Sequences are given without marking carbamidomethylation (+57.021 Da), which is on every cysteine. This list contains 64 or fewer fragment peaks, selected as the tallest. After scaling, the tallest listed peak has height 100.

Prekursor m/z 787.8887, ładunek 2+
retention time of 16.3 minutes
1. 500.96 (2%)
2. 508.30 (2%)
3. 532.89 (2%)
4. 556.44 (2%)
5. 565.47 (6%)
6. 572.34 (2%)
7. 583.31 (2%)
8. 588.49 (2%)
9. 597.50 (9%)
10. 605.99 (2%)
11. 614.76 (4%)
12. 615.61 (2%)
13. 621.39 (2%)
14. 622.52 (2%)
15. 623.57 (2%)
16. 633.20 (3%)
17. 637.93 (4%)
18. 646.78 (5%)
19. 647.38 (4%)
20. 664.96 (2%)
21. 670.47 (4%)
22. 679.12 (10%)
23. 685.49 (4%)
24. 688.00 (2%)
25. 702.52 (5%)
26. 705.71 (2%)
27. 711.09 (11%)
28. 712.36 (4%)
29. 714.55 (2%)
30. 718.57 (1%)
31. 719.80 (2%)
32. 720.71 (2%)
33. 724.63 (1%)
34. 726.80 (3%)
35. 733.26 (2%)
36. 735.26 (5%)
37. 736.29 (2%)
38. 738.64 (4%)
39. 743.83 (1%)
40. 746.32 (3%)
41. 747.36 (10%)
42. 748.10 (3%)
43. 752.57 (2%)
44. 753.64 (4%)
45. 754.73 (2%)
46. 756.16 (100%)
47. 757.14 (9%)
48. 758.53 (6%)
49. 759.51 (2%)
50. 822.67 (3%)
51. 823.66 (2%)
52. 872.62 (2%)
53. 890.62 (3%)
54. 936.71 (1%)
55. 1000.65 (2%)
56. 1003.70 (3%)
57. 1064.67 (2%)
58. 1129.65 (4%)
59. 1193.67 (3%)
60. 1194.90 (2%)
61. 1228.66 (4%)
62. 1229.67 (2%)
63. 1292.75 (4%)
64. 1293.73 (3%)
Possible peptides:
  R(+10)M(ox)EELHNQEVQK(+8) [confident]
Chemical formula: C51[13C]12H105N15[15N]6O23S
Precursor mass error: -0.6 ppm
Share of listed intensity explained: 18%
Source protein: Non-POU domain-containing octamer-binding protein (Nono, Q99K48)
Taxon: Mus musculus
Neutral mass: 1573.763 Da
Order taken from the database: R1-E4, N7-Q8
Peaks accounted for: 572.34 b4; 597.50 b9^2+; 685.49 b5; 711.09 b11^2+; 753.64 y6; 754.73 y6 13C; 822.67 b6; 823.66 b6 13C; 890.62 y7; 1003.70 y8; 1064.67 b8; 1193.67 b9; 1292.75 b10; 1293.73 b10 13C

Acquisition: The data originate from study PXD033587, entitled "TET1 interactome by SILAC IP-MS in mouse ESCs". The biological source of the sample is Mus musculus. Sample details: material: embryonic stem cells; silac mix: empty vector IP (light) vs Tet1 FLAG IP (heavy). Digestion: trypsin. MS instrument: LTQ Orbitrap Velos | fragmentation: CID. Fragment masses are of low resolution, good to about 0.5 m/z.